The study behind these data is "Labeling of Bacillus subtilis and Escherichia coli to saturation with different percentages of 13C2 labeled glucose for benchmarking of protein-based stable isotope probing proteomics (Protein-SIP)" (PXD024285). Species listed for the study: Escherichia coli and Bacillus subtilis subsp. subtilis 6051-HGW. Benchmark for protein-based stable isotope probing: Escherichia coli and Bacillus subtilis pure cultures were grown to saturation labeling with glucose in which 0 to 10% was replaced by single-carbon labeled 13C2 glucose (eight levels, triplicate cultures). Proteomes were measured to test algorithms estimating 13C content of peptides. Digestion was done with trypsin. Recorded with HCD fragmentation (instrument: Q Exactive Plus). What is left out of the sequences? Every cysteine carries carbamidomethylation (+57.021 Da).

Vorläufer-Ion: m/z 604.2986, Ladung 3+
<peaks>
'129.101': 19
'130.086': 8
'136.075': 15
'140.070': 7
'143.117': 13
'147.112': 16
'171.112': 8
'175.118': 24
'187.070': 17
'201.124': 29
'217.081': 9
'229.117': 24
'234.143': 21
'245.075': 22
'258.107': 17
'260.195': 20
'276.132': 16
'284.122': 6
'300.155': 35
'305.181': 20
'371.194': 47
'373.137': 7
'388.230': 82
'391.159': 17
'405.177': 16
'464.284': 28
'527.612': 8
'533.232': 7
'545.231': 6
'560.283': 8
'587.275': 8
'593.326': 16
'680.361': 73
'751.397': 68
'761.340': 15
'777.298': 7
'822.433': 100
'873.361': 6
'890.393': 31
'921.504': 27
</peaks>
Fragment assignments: 129.101: y1-H2O, 130.086: y1-NH3, 143.117: internal VA-CO, 147.112: y1, 171.112: internal VA, 187.070: internal DA, 201.124: a2, 217.081: internal SE, 229.117: b2, 245.075: internal DE, 258.107: internal DAA, 260.195: y2, 276.132: internal FQ, 300.155: b3, 371.194: b4, 373.137: internal QDE, 391.159: internal FQD, 405.177: internal DAAF, 464.284: y4, 593.326: y5, 680.361: y6, 751.397: y7, 761.340: b7, 822.433: y8, 873.361: b8-NH3, 890.393: b8, 921.504: y9
Candidate: IDAAFQDEVAASEGFLK
Assignment confidence: near certain, 99%
Competing matches: n/a
PTMs: none | Chemical formula: C81H123N19O28 | Mass error: -2.5 ppm | Protein's organism: Escherichia coli